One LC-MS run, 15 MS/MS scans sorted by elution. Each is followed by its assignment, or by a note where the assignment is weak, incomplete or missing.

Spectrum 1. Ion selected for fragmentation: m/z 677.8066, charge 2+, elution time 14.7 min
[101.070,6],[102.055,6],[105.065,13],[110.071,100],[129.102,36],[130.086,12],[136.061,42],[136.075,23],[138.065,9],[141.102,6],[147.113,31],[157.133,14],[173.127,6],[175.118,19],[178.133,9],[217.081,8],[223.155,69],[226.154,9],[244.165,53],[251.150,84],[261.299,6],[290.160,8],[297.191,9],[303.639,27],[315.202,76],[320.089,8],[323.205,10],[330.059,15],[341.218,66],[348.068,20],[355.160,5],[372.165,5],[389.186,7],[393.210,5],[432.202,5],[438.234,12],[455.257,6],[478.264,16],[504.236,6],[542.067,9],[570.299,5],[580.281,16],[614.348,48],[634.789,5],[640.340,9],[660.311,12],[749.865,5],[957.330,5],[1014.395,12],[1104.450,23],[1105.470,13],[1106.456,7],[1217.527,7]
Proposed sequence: HLSTC(+57.02)DGQ(+0.98)NPPK (0.50)
Measured neutral mass: 1353.599 Da
Annotated peaks: 147.113 is y1, 244.165 is y2, 341.218 is y3, 455.257 is y4, 1104.450 is y10, 1217.527 is y11, 251.150 is b2, 1014.395 is b9, 129.102 is y1-H2O, 130.086 is y1-NH3, 226.154 is y2-H2O, 323.205 is y3-H2O, 438.234 is y4-NH3, 223.155 is a2, 110.071 is immonium H

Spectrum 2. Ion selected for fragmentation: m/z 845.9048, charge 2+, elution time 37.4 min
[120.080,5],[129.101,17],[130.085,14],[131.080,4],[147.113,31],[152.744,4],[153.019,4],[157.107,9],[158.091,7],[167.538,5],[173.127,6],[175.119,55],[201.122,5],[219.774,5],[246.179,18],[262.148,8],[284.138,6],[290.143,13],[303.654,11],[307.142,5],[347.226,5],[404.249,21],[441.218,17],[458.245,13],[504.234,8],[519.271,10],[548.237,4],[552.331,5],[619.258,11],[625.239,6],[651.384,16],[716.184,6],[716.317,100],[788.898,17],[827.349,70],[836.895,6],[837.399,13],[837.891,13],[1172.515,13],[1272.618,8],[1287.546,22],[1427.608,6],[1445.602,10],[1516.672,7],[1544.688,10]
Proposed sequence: no peptide assigned
Measured neutral mass: 1689.795 Da

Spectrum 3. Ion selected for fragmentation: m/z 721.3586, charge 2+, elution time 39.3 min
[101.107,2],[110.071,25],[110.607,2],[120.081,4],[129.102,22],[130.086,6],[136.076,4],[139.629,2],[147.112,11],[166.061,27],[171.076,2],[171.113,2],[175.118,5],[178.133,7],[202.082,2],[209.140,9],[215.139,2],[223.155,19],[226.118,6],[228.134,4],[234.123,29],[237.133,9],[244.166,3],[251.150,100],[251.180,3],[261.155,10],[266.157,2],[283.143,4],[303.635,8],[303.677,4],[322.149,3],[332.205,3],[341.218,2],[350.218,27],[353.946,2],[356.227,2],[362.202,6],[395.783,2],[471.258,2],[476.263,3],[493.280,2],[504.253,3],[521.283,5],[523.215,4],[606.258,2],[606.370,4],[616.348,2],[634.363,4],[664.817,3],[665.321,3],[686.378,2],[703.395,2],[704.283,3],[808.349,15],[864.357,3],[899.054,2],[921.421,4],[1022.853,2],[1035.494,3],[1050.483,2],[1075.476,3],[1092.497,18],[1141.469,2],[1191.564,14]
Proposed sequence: LHVGNISPTC(+57.02)TN(+0.98)K (0.40)
Measured neutral mass: 1440.703 Da
Annotated peaks: 147.112 is y1, 523.215 is y4, 808.349 is y7, 921.421 is y8, 1092.497 is y10, 1191.564 is y11, 664.817 is y12^2+, 251.150 is b2, 350.218 is b3, 521.283 is b5, 634.363 is b6, 129.102 is y1-H2O, 130.086 is y1-NH3, 606.258 is y5-H2O, 704.283 is y6-NH3, 1075.476 is y10-NH3, 332.205 is b3-H2O, 504.253 is b5-NH3, 616.348 is b6-H2O, 703.395 is b7-H2O, 223.155 is a2, 606.370 is a6, 209.140 is int HV-CO, 228.134 is int NI, 237.133 is int HV, 101.107 is immonium K, 110.071 is immonium H, 665.321 is y12^2+ 13C

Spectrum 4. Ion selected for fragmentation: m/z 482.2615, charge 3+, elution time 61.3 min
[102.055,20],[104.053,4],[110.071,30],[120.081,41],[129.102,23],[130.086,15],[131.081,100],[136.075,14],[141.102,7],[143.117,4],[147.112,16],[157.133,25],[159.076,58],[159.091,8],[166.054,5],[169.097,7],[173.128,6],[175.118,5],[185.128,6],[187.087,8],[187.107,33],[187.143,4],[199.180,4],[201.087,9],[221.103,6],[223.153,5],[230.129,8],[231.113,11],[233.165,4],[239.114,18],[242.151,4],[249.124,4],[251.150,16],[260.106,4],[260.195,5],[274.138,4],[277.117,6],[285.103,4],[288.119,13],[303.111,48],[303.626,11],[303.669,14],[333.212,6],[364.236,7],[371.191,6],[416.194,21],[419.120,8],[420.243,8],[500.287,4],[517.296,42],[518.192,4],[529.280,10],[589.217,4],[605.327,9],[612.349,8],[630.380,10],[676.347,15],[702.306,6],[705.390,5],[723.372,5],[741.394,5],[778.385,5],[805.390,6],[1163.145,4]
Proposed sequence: VC(+57.02)EEIAIIPSK(+58.01)K (0.40)
Measured neutral mass: 1443.763 Da
Annotated peaks: 147.112 is y1, 333.212 is y2, 420.243 is y3, 517.296 is y4, 630.380 is y5, 260.106 is b2, 518.192 is b4, 702.306 is b6, 129.102 is y1-H2O, 130.086 is y1-NH3, 102.055 is immonium E

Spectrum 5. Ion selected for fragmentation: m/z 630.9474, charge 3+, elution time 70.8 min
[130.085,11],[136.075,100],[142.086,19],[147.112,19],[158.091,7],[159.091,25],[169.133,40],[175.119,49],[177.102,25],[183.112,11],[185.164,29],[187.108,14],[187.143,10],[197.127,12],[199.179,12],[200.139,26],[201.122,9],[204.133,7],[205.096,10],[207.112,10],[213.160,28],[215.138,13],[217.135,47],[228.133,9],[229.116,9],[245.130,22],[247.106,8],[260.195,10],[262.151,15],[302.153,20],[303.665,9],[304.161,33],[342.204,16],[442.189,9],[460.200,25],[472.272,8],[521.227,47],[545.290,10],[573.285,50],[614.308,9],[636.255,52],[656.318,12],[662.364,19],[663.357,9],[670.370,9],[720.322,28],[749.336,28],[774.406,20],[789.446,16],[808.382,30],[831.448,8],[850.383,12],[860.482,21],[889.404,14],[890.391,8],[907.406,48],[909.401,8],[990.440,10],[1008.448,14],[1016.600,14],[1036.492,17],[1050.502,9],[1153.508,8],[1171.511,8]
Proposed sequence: K(+58.01)GTDIM(+15.99)YTGTLDC(+57.02)WR (0.75)
Measured neutral mass: 1889.820 Da
Annotated peaks: 175.119 is y1, 521.227 is y3, 636.255 is y4, 749.336 is y5, 850.383 is y6, 907.406 is y7, 1008.448 is y8, 1171.511 is y9, 460.200 is b4, 573.285 is b5, 720.322 is b6, 442.189 is b7^2+, 158.091 is y1-NH3, 889.404 is y7-H2O, 890.391 is y7-NH3, 990.440 is y8-H2O, 1153.508 is y9-H2O, 656.318 is b6-CH4SO, 545.290 is a5, 187.143 is int TL-CO, 197.127 is int TL-H2O, 201.122 is int DI-CO, 215.138 is int TL, 229.116 is int DI, 136.075 is immonium Y, 159.091 is immonium W

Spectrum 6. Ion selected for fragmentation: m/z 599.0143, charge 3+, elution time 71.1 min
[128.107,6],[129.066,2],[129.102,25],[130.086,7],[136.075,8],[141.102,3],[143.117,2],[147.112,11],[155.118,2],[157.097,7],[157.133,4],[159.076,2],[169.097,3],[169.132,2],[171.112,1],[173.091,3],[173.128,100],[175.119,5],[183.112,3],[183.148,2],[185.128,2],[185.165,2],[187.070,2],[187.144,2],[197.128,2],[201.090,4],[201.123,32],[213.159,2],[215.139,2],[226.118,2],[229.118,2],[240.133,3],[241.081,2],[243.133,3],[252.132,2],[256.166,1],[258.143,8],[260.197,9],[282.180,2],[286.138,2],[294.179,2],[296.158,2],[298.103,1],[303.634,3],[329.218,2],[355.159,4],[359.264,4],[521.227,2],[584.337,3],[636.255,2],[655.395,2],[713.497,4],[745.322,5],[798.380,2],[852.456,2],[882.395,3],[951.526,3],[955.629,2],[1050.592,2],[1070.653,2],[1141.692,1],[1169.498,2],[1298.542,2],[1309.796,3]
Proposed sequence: TVGVEPAADGK(+57.02)GVVVVIK (0.70)
Measured neutral mass: 1794.021 Da
Annotated peaks: 147.112 is y1, 260.197 is y2, 359.264 is y3, 713.497 is y7, 955.629 is y9, 1070.653 is y10, 1141.692 is y11, 655.395 is y13^2+, 201.123 is b2, 258.143 is b3, 129.102 is y1-H2O, 130.086 is y1-NH3, 183.112 is b2-H2O, 240.133 is b3-H2O, 173.128 is a2, 141.102 is int PA-CO, 157.097 is int VG, 159.076 is int AD-CO, 169.097 is int PA, 185.165 is int VI-CO, 187.070 is int AD, 213.159 is int VI, 229.118 is int VE, 256.166 is int VGV, 286.138 is int GVE, 355.159 is int PAAD

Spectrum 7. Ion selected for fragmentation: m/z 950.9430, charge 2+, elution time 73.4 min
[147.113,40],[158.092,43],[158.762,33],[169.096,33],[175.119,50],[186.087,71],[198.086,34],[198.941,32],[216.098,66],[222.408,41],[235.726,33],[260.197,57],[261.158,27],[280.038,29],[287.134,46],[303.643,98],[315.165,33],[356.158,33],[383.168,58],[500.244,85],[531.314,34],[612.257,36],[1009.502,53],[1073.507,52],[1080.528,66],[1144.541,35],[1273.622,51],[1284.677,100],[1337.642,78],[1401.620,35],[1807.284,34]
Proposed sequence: NATNVEQAFM(+31.99)TMAAEIK (0.35) or NATNVEQSFM(+15.99)TMAAEIK (0.30) or NATNVEQAFMTM(+31.99)AAEIK (0.25)
Measured neutral mass: 1899.871 Da
Annotated peaks for the leading candidate: 147.113 is y1, 260.197 is y2, 531.314 is y5, 1073.507 is y9, 1144.541 is y10, 1401.620 is y12, 186.087 is b2, 287.134 is b3, 500.244 is b5, 383.168 is b4-H2O, 612.257 is b6-NH3, 158.092 is a2, 315.165 is int TNV

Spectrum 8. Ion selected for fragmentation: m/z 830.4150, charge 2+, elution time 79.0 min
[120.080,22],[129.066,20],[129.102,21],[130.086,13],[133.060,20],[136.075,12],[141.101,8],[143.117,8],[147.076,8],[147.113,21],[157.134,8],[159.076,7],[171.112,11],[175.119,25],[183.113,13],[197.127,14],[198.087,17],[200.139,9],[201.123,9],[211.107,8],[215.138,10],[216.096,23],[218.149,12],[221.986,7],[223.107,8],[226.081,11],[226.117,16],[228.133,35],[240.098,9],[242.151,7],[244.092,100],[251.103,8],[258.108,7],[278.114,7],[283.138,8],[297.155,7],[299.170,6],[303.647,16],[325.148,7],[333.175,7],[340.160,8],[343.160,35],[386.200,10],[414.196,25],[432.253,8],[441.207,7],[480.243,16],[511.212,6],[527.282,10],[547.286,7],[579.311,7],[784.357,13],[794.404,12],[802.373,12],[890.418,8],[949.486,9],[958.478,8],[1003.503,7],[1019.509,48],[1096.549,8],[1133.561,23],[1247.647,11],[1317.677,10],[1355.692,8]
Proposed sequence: N(+0.98)QVALNPQNTVFDAK (0.85) or NQ(+0.98)VALNPQNTVFDAK (0.15)
Same sequence; the site is what is uncertain.
Modified residues: deamidation on N1
Calculated monoisotopic mass: 1658.8264 Da
Matched intensity: 60%
Backbone bonds with an ion: 11 of 14
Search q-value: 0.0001
Measured neutral mass: 1658.815 Da
Annotated peaks for the leading candidate: 147.113 is y1, 218.149 is y2, 333.175 is y3, 480.243 is y4, 579.311 is y5, 794.404 is y7, 1019.509 is y9, 1133.561 is y10, 1317.677 is y12, 244.092 is b2, 343.160 is b3, 414.196 is b4, 527.282 is b5, 129.102 is y1-H2O, 130.086 is y1-NH3, 200.139 is y2-H2O, 201.123 is y2-NH3, 226.081 is b2-H2O, 325.148 is b3-H2O, 216.096 is a2, 386.200 is a4, 143.117 is int VA-CO, 171.112 is int VA, 226.117 is int PQ, 228.133 is int QV, 299.170 is int QVA, 340.160 is int NPQ, 441.207 is int PQNT, 120.080 is immonium F

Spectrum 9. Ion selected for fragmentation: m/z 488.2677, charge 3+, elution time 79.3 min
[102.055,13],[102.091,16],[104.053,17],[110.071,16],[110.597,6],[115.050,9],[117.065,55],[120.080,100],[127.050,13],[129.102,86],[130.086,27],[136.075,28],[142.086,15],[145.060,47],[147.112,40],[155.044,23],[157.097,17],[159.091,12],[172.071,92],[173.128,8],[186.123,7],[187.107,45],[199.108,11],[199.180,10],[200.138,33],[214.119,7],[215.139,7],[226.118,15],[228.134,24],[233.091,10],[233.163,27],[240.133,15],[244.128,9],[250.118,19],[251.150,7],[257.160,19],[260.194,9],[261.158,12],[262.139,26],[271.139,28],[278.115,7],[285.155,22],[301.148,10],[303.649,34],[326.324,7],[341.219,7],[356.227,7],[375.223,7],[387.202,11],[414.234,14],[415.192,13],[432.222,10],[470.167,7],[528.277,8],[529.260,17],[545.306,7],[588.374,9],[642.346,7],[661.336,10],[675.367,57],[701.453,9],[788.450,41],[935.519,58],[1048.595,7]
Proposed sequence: SGVGNIFIK(+58.01)NLDK (0.70)
Measured neutral mass: 1461.781 Da
Annotated peaks: 147.112 is y1, 262.139 is y2, 375.223 is y3, 675.367 is y5, 788.450 is y6, 935.519 is y7, 1048.595 is y8, 145.060 is b2, 244.128 is b3, 301.148 is b4, 415.192 is b5, 528.277 is b6, 129.102 is y1-H2O, 130.086 is y1-NH3, 127.050 is b2-H2O, 226.118 is b3-H2O, 117.065 is a2, 214.119 is int GVG, 271.139 is int VGN, 285.155 is int GNI, 414.234 is int IK(+58.01)N, 432.222 is int GNIF, 529.260 is int K(+58.01)NLD, 120.080 is immonium F

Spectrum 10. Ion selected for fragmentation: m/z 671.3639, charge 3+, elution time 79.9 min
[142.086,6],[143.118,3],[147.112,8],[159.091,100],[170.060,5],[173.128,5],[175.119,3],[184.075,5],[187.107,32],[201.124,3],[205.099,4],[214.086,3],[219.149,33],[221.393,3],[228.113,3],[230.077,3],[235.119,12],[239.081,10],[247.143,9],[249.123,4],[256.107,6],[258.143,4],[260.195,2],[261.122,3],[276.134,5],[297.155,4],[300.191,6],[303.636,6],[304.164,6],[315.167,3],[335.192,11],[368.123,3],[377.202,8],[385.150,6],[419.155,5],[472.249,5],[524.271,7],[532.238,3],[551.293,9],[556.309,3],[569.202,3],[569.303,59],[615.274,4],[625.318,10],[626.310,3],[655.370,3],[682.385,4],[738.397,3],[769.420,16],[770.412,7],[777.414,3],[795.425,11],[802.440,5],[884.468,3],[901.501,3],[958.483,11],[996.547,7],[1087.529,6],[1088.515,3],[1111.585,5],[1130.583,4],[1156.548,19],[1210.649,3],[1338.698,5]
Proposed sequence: VFGALK(+58.01)GAVDGGLSIPHSTK (0.70)
Measured neutral mass: 2011.070 Da
Annotated peaks: 147.112 is y1, 335.192 is y3, 472.249 is y4, 569.303 is y5, 682.385 is y6, 769.420 is y7, 996.547 is y10, 1111.585 is y11, 1210.649 is y12, 1338.698 is y14, 247.143 is b2, 304.164 is b3, 802.440 is b8, 901.501 is b9, 1130.583 is b12, 228.113 is y4-NH3^2+, 551.293 is y5-H2O, 219.149 is a2, 230.077 is int DGG, 258.143 is int GLS, 276.134 is int FGA, 315.167 is int K(+58.01)GA

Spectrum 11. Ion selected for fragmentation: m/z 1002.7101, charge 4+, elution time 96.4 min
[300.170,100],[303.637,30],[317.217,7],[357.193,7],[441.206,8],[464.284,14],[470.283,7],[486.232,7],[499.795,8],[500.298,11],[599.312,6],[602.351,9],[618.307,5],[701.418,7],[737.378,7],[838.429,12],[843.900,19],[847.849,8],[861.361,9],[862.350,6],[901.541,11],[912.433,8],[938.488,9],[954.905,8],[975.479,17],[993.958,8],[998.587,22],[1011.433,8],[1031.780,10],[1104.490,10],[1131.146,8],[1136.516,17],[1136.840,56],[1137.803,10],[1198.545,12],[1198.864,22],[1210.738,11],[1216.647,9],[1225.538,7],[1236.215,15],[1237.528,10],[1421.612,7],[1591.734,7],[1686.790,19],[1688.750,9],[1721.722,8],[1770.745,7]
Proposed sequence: LWLGEPEGTATDRWYDEYHPEEDLQHTASDFVAK with an M+2 precursor (0.90)
Modified residues: none
Calculated monoisotopic mass: 4004.8129 Da
Matched intensity: 46%
Backbone bonds with an ion: 13 of 33
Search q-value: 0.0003
Measured neutral mass: 4006.811 Da (M+2 peak)
Annotated peaks: 317.217 is y3, 464.284 is y4, 737.378 is y7, 838.429 is y8, 975.479 is y9, 1216.647 is y11, 1686.790 is y15, 843.900 is y15^2+, 912.433 is y16^2+, 993.958 is y17^2+, 1136.516 is y29^3+, 1198.545 is y31^3+, 1236.215 is y32^3+, 300.170 is b2, 470.283 is b4, 599.312 is b5, 357.193 is int WLG, 486.232 is int WLGE

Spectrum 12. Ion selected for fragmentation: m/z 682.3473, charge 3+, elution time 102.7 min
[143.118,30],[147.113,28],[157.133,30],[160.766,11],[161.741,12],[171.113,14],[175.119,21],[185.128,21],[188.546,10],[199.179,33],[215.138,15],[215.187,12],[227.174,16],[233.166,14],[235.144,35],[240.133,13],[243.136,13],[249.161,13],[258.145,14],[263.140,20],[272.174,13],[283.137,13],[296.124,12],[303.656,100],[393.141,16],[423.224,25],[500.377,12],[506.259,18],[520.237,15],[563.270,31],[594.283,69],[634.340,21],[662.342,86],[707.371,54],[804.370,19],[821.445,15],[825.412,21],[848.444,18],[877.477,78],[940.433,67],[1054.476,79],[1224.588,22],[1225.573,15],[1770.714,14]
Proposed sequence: RAMFGVYDNIGILGNFEK with an M+1 precursor (0.99)
Modified residues: none
Calculated monoisotopic mass: 2043.0248 Da
Matched intensity: 64%
Backbone bonds with an ion: 12 of 17
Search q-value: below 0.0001
Measured neutral mass: 2044.020 Da (M+1 peak)
Annotated peaks: 147.113 is y1, 423.224 is y3, 594.283 is y5, 707.371 is y6, 877.477 is y8, 506.259 is b4, 563.270 is b5, 662.342 is b6, 825.412 is b7, 940.433 is b8, 1054.476 is b9, 1224.588 is b11, 258.145 is y2-H2O, 520.237 is y4-NH3, 143.118 is int IG-CO, 171.113 is int IG, 199.179 is int IL-CO, 227.174 is int IL, 235.144 is int VY-CO, 263.140 is int VY, 393.141 is int YDN

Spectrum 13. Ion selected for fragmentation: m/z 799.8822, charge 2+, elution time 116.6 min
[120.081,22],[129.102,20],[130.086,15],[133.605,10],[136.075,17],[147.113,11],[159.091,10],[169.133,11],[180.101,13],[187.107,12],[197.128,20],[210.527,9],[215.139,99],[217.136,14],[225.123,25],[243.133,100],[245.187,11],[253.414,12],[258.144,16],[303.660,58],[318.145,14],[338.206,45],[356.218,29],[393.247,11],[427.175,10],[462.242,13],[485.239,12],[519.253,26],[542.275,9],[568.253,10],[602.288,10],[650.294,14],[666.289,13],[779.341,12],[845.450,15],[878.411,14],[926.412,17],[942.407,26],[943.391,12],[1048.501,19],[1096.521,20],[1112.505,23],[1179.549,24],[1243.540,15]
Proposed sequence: ELLM(+15.99)GIFEMGWEK (0.98)
Modified residues: oxidation on M4
Calculated monoisotopic mass: 1597.7520 Da
Matched intensity: 60%
Backbone bonds with an ion: 9 of 12
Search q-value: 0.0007
Measured neutral mass: 1597.750 Da
Annotated peaks: 147.113 is y1, 462.242 is y3, 519.253 is y4, 650.294 is y5, 779.341 is y6, 926.412 is y7, 1096.521 is y9, 1243.540 is y10, 243.133 is b2, 356.218 is b3, 129.102 is y1-H2O, 130.086 is y1-NH3, 258.144 is y2-H2O, 1179.549 is y10-CH4SO, 225.123 is b2-H2O, 338.206 is b3-H2O, 485.239 is b4-H2O, 215.139 is a2, 120.081 is immonium F, 159.091 is immonium W

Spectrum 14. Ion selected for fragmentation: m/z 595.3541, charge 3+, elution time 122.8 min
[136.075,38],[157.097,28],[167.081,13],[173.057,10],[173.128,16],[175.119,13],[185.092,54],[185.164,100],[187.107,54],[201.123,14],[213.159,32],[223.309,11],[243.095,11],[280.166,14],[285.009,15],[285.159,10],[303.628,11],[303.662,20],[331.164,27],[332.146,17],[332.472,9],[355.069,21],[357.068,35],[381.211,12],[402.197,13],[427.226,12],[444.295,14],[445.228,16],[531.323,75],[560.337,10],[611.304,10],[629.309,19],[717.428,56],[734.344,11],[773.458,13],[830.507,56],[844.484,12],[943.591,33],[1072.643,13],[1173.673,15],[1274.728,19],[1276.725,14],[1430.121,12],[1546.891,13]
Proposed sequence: VLPSITTEILK(+58.01)SVVAR (0.75)
Measured neutral mass: 1783.040 Da
Annotated peaks: 175.119 is y1, 444.295 is y4, 531.323 is y5, 717.428 is y6, 830.507 is y7, 943.591 is y8, 1072.643 is y9, 1173.673 is y10, 1274.728 is y11, 213.159 is b2, 185.164 is a2, 157.097 is int PS-CO, 167.081 is int PS-H2O, 173.128 is int SI-CO, 185.092 is int PS, 187.107 is int SV, 201.123 is int SI, 332.146 is int TTE, 445.228 is int ITTE, 629.309 is int PSITTE

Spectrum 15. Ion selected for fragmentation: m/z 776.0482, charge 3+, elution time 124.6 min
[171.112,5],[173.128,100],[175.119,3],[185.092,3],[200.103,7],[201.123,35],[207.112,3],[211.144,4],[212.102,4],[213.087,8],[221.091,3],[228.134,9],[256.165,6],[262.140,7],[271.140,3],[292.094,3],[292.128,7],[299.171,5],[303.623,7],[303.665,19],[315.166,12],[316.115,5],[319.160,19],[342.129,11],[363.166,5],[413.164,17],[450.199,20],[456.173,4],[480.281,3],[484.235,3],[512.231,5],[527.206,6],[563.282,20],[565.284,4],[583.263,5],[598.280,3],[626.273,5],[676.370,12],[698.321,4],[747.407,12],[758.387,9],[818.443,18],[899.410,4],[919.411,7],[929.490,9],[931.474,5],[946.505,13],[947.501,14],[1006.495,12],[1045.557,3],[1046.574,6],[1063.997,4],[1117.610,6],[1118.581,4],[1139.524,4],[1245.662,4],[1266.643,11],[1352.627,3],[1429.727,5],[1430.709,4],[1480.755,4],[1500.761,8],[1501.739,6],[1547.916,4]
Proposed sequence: not identified
Measured neutral mass: 2325.123 Da

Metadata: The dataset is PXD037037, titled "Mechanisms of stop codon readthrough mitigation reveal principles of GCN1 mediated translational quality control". The study covers Caenorhabditis elegans and Homo sapiens. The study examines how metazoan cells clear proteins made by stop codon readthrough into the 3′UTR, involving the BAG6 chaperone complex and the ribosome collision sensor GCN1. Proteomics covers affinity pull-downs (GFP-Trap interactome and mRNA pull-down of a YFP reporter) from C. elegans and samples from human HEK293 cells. Proteolysis: trypsin. Note that the data were acquired on Q Exactive HF with HCD fragmentation.